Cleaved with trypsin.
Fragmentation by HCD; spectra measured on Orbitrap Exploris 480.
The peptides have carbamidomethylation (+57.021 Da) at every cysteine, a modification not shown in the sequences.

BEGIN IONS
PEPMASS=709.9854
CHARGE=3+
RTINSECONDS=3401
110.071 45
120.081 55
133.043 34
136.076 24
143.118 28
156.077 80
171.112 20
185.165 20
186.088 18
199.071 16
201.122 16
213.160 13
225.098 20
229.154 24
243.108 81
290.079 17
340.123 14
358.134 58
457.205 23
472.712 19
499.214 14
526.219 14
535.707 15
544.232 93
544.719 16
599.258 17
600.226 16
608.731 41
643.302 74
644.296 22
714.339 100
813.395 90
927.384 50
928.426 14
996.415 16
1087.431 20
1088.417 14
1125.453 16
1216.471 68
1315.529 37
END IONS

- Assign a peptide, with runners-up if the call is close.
  #1 ANEFHDVNCEVVAVSVDSH (confident)

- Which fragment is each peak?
  110.071 is H immonium, 120.081 is F immonium, 133.043 is C(cam) immonium, 143.118 is internal VA-CO, 156.077 is y(1)+, 171.112 is internal VA, 186.088 is b(2)+, 225.098 is y(2)-H2O+, 243.108 is y(2)+, 290.079 is internal CE, 340.123 is y(3)-H2O+, 358.134 is y(3)+, 457.205 is y(4)+, 526.219 is y(5)-H2O+, 535.707 is b(9)-NH3++, 544.232 is y(5)+, 599.258 is b(5)+, 600.226 is b(10)-NH3++, 608.731 is b(10)++, 643.302 is y(6)+, 714.339 is y(7)+, 813.395 is y(8)+, 927.384 is b(8)+, 1087.431 is b(9)+, 1216.471 is b(10)+, 1315.529 is b(11)+

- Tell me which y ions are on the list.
  y1, y2, y3, y4, y5, y6, y7 and y8.